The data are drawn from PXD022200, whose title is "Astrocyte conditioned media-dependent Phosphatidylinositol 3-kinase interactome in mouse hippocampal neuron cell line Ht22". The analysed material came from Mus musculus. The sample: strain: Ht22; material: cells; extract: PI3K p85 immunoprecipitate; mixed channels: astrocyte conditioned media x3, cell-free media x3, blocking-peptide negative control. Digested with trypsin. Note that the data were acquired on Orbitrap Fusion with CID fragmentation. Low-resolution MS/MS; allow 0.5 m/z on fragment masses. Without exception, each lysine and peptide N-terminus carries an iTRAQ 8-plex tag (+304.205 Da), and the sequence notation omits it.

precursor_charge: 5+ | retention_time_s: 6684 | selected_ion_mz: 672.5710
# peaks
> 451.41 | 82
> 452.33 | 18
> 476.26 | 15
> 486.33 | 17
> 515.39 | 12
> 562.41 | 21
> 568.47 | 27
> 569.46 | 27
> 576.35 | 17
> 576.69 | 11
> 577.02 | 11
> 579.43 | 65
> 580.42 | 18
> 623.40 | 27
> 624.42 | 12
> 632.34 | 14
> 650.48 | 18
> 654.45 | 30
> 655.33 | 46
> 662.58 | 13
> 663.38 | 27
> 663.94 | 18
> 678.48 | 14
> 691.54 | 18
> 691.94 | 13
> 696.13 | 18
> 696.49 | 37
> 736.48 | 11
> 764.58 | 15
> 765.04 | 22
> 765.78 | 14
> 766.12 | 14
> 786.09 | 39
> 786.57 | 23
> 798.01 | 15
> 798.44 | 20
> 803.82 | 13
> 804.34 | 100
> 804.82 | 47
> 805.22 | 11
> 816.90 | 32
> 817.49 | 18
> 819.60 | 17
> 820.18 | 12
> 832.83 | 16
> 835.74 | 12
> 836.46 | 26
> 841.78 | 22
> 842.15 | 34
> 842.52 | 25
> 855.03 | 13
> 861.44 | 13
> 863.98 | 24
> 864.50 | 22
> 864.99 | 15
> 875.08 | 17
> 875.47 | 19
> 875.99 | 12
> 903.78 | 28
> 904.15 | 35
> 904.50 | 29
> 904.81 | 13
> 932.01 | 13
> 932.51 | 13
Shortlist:
  NGFIQSLKDDPSQSANVLGEAQK (confidence 0.99)
PTMs: only the fixed ones; Mass error: -3.3 ppm; Share of listed intensity explained: 25%; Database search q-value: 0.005; Source protein: Immunoglobulin G-binding protein A (spa, P38507); Measured neutral mass: 3357.819 Da; Order not fixed by the main ion series: N1-F3, S6-K8, P11-L18, G19-E20
Annotated peaks: y1 451.41; y2 579.43; y13++ 816.90; b3 623.40; y5 836.46; b5 864.50; y2-NH3 562.41; y3 650.48; y2 M+1 580.42; y1 M+1 452.33; y15++ 932.01; b3 M+1 624.42; b4 736.48